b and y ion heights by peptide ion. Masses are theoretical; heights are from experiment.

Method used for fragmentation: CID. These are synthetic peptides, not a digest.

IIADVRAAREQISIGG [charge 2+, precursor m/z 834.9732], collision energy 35
1. {483.796, 1%} b9++
2. {548.317, 4%} b10++
3. {579.323, 2%} y11++
4. {612.346, 2%} b11++
5. {628.857, 100%} y12++
6. {668.409, 3%} b6
7. {686.371, 3%} y13++
8. {703.362, 2%} y7
9. {712.404, 3%} b13++
10. {721.889, 2%} y14++
11. {768.946, 2%} b14++
12. {797.457, 2%} b15++
13. {810.483, 1%} b8
14. {930.500, 2%} y9
15. {966.584, 2%} b9
16. {1001.537, 5%} y10

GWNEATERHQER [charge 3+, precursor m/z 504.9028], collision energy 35
1. {216.614, 8%} y3++
2. {244.108, 10%} b2
3. {363.194, 3%} y5++
4. {427.715, 2%} y6++
5. {478.239, 7%} y7++
6. {487.194, 2%} b4
7. {513.757, 13%} y8++
8. {541.244, 1%} b9++
9. {569.279, 3%} y4
10. {578.279, 10%} y9++
11. {635.300, 100%} y10++

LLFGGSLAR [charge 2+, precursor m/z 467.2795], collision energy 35
1. {227.175, 36%} b2
2. {246.156, 2%} y2
3. {354.195, 24%} y7++
4. {359.240, 2%} y3
5. {374.244, 8%} b3
6. {410.737, 3%} y8++
7. {431.265, 4%} b4
8. {446.272, 2%} y4
9. {503.294, 9%} y5
10. {560.315, 25%} y6
11. {707.383, 100%} y7
12. {820.468, 2%} y8

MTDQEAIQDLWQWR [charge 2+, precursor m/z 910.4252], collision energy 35
1. {361.198, 31%} y2
2. {476.181, 4%} b4
3. {489.257, 58%} y3
4. {605.224, 12%} b5
5. {672.838, 3%} y10++
6. {675.336, 100%} y4
7. {676.261, 43%} b6
8. {736.868, 4%} y11++
9. {788.420, 33%} y5
10. {789.345, 49%} b7
11. {794.381, 3%} y12++
12. {844.905, 4%} y13++
13. {903.447, 38%} y6
14. {917.403, 2%} b8
15. {1031.506, 100%} y7
16. {1032.430, 60%} b9
17. {1144.590, 46%} y8
18. {1145.514, 70%} b10
19. {1215.627, 40%} y9
20. {1331.594, 41%} b11
21. {1344.670, 11%} y10
22. {1459.652, 30%} b12
23. {1587.755, 1%} y12
24. {1645.732, 17%} b13

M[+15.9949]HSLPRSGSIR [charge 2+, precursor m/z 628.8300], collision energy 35
1. {285.102, 69%} b2
2. {291.639, 15%} b5++
3. {338.198, 23%} y6++
4. {369.689, 15%} b6++
5. {372.134, 23%} b3
6. {375.235, 8%} y3
7. {386.725, 23%} y7++
8. {432.257, 23%} y4
9. {443.267, 69%} y8++
10. {485.218, 23%} b4
11. {486.783, 38%} y9++
12. {519.289, 69%} y5
13. {541.774, 46%} b10++
14. {555.312, 85%} y10++
15. {582.270, 77%} b5
16. {675.390, 15%} y6
17. {738.372, 31%} b6
18. {772.442, 31%} y7
19. {825.404, 23%} b7
20. {882.425, 8%} b8
21. {885.526, 62%} y8
22. {969.457, 8%} b9
23. {972.559, 15%} y9
24. {1082.541, 100%} b10
25. {1109.617, 31%} y10

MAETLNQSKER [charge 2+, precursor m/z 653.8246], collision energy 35
1. {203.085, 9%} b2
2. {304.162, 21%} y2
3. {332.127, 15%} b3
4. {381.199, 4%} y6++
5. {432.257, 9%} y3
6. {433.175, 15%} b4
7. {437.741, 4%} y7++
8. {488.265, 43%} y8++
9. {502.247, 4%} b9++
10. {519.289, 30%} y4
11. {546.259, 13%} b5
12. {552.786, 47%} y9++
13. {566.769, 4%} b10++
14. {588.304, 32%} y10++
15. {647.347, 19%} y5
16. {660.302, 6%} b6
17. {761.390, 100%} y6
18. {788.361, 9%} b7
19. {874.474, 30%} y7
20. {875.393, 19%} b8
21. {975.522, 42%} y8
22. {1003.488, 8%} b9
23. {1104.564, 19%} y9
24. {1132.530, 15%} b10
25. {1175.601, 6%} y10

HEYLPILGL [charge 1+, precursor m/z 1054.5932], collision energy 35
1. {430.172, 10%} b3
2. {512.344, 34%} y5
3. {543.256, 43%} b4
4. {625.428, 12%} y6
5. {640.309, 5%} b5
6. {753.393, 39%} b6
7. {788.492, 5%} y7
8. {866.477, 100%} b7
9. {923.499, 32%} b8

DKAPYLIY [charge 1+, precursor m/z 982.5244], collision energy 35
1. {408.249, 2%} y3
2. {575.282, 6%} b5
3. {668.365, 35%} y5
4. {688.366, 30%} b6
5. {739.403, 12%} y6
6. {801.451, 100%} b7
7. {867.497, 9%} y7

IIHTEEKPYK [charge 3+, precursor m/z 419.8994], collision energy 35
1. {147.113, 1%} y1
2. {227.175, 11%} b2
3. {332.687, 17%} y5++
4. {364.234, 5%} b3
5. {407.229, 11%} y3
6. {447.732, 10%} y7++
7. {516.261, 100%} y8++
8. {535.324, 2%} y4
9. {556.293, 7%} b9++
10. {572.803, 21%} y9++
11. {594.325, 10%} b5
12. {664.366, 2%} y5
13. {723.367, 3%} b6
14. {793.409, 2%} y6
15. {894.457, 3%} y7

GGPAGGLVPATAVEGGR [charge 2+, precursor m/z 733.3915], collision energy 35
1. {283.140, 1%} b4
2. {289.162, 1%} y3
3. {340.162, 3%} b5
4. {397.183, 3%} b6
5. {418.204, 3%} y4
6. {510.267, 14%} b7
7. {517.273, 2%} y5
8. {588.310, 2%} y6
9. {592.325, 7%} y13++
10. {609.336, 57%} b8
11. {676.370, 8%} y15++
12. {689.358, 3%} y7
13. {704.881, 2%} y16++
14. {706.388, 2%} b9
15. {760.395, 1%} y8
16. {777.425, 2%} b10
17. {857.448, 100%} y9
18. {878.473, 1%} b11
19. {949.510, 2%} b12
20. {956.516, 26%} y10
21. {1048.579, 2%} b13
22. {1069.600, 5%} y11
23. {1126.621, 6%} y12
24. {1177.621, 2%} b14
25. {1183.643, 7%} y13

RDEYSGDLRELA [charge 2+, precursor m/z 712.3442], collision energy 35
1. {272.135, 4%} b2
2. {401.178, 4%} b3
3. {468.707, 1%} b8++
4. {488.283, 2%} y4
5. {512.259, 5%} y9++
6. {546.757, 6%} b9++
7. {564.241, 2%} b4
8. {601.367, 100%} y5
9. {611.278, 16%} b10++
10. {634.294, 2%} y11++
11. {651.273, 2%} b5
12. {667.820, 36%} b11++
13. {773.415, 2%} y7
14. {823.322, 100%} b7
15. {860.447, 2%} y8
16. {936.406, 5%} b8
17. {1023.511, 7%} y9
18. {1152.553, 5%} y10
19. {1267.580, 2%} y11

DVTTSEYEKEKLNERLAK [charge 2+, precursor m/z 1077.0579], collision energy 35
1. {487.335, 12%} y4
2. {614.872, 5%} y10++
3. {616.378, 7%} y5
4. {712.351, 2%} b12++
5. {730.421, 21%} y6
6. {760.925, 14%} y12++
7. {796.336, 10%} b7
8. {825.446, 10%} y13++
9. {843.505, 40%} y7
10. {868.963, 12%} y14++
11. {911.945, 19%} b15++
12. {919.486, 12%} y15++
13. {925.379, 7%} b8
14. {968.487, 19%} b16++
15. {970.010, 33%} y16++
16. {971.600, 52%} y8
17. {1004.005, 100%} b17++
18. {1019.544, 83%} y17++
19. {1053.474, 2%} b9